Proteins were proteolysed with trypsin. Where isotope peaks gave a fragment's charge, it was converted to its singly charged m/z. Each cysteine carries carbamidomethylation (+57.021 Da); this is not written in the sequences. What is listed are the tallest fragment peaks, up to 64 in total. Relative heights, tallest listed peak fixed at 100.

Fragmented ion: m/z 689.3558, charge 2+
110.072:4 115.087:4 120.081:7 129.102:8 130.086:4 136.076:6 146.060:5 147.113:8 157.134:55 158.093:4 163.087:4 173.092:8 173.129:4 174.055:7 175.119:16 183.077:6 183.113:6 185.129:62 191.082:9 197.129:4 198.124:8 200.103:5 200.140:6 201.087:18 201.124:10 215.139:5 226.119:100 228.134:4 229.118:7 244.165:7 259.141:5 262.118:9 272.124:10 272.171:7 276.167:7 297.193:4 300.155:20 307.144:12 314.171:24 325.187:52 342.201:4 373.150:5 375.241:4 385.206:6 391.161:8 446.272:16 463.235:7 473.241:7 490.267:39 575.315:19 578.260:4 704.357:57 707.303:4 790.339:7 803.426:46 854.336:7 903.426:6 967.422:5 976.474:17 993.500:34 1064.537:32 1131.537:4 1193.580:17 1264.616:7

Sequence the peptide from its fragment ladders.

The neutral mass is 1376.697 Da for the 2+ precursor at m/z 689.3558.

The y ladder begins at 19.018 (water plus a proton) and is read from the C-terminus:
y1 175.119: +156.101 = R
y2 276.167: +101.048 = T
y4 446.272: +170.105 = perhaps A + V, or G + L/I (order unknown)
y5 575.315: +129.043 = E
y6 704.357: +129.042 = E
y7 803.426: +99.069 = V
y8 993.500: +190.074 = W(+3.99)
y9 1064.537: +71.037 = A
y10 1193.580: +129.043 = E
y11 1264.616: +71.036 = A
Final y -> MH+: 113.09 = L/I

We read the b series from the N-terminus, starting from a proton (1.007):
b2 185.129: +184.122 = perhaps A + L/I (order unknown)
b3 314.171: +129.042 = E
b4 385.206: +71.035 = A

Result: LAEAW(kyn)VEE[gap 170.105]TR, incomplete where a mass is shown. I and L are not distinguished.

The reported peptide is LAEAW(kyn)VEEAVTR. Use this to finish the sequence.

170.105: AV, 170.106 by calculation
The whole peptide comes to 1376.694 Da, against 1376.697 measured.

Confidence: 90%
Peaks accounted for:
- y_1 +R, 175.119
- y_2 +T, 276.167
- y_4 +AV, 446.272
- y_5 +E, 575.315
- y_6 +E, 704.357
- y_7 +V, 803.426
- y_8 +W(kyn), 993.500
- y_9 +A, 1064.537
- y_10 +E, 1193.580
- y_11 +A, 1264.616
- b_2 +LA, 185.129
- b_3 +E, 314.171
- b_4 +A, 385.206
- y_1-17, 158.093
- y_2-17, 259.141
- y_8-17, 976.474
- a_2, 157.134
- int. AE-28, 173.092
- int. VT-28, 173.129
- int. AE-18, 183.077
- int. VT-18, 183.113
- int. AE, 201.087
- int. VT, 201.124
- int. VE, 229.118
- int. AW(kyn), 262.118
- int. AEA, 272.124
- int. EAV, 300.155
- int. EAW(kyn)-18, 373.150
- int. EAW(kyn), 391.161